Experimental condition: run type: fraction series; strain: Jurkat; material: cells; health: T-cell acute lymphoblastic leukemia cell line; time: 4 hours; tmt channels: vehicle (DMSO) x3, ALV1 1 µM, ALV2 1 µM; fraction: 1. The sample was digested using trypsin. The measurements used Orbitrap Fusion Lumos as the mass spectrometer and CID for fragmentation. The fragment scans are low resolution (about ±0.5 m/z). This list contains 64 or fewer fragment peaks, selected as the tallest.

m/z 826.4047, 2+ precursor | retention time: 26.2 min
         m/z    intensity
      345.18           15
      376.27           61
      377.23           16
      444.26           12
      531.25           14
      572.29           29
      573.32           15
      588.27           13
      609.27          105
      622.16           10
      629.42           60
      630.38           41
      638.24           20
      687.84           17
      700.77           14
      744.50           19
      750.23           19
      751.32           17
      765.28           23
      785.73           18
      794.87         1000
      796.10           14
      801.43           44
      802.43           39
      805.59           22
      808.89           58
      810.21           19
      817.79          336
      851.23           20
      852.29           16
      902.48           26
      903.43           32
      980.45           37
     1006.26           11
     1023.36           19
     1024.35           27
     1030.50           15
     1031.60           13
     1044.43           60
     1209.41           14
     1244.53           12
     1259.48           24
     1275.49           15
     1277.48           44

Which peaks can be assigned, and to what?
ion	m/z
y(1) +K[TMT6plex]	376.27
y(3) +PV	572.29
y(4) +G	629.42
y(6) +GD	801.43
y(7) +T	902.48
b(6)	750.23
b(7) +T	851.23
b(9) +GD	1023.36
b(12)-NH3	1259.48
precursor-H2O++	817.79
y(1) M+1	377.23

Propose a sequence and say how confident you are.
1. DYVDEQTGDGPVK[TMT6plex] (confidence 99%)